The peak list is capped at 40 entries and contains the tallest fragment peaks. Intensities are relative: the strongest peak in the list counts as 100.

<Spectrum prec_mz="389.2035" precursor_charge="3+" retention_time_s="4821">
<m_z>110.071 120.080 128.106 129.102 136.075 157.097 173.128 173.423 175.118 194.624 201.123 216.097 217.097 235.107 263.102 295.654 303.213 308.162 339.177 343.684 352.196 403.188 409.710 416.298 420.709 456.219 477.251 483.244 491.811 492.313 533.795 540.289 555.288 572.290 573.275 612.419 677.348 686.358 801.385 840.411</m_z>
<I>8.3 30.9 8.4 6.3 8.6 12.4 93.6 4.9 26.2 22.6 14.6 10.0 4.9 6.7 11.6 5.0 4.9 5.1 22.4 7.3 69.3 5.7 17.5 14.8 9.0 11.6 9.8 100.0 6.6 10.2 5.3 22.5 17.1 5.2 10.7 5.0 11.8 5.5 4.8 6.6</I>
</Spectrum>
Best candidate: SIFDLSDGRR - 99%
Chemical formula: C49H80N16O17
Calculated monoisotopic mass: 1164.5887 Da
Share of listed intensity explained: 65%
Stretches of unproven order: S1-I2, S6-D7, G8-R9
Peak labels:
175.118: y(1) +R
194.624: y(3)²⁺ +GR
295.654: y(5)²⁺ +SD
352.196: y(6)²⁺ +L
409.710: y(7)²⁺ +D
483.244: y(8)²⁺ +F
201.123: b(2) +SI
572.290: y(5)-H2O
573.275: y(5)-NH3
686.358: y(6)-NH3
343.684: y(6)-NH3²⁺
801.385: y(7)-NH3
173.128: a(2)
235.107: internal FD-CO
263.102: internal FD
120.080: Imm-F

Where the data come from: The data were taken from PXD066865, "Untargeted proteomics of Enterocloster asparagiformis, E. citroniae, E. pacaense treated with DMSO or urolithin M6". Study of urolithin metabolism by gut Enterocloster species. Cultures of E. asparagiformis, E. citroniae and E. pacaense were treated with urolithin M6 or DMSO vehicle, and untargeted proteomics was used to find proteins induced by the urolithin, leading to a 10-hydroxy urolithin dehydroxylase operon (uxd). The sample: material: cell lysate; treatment: vehicle (DMSO); time: 4 h. Protease used: trypsin. Measured on Orbitrap Fusion.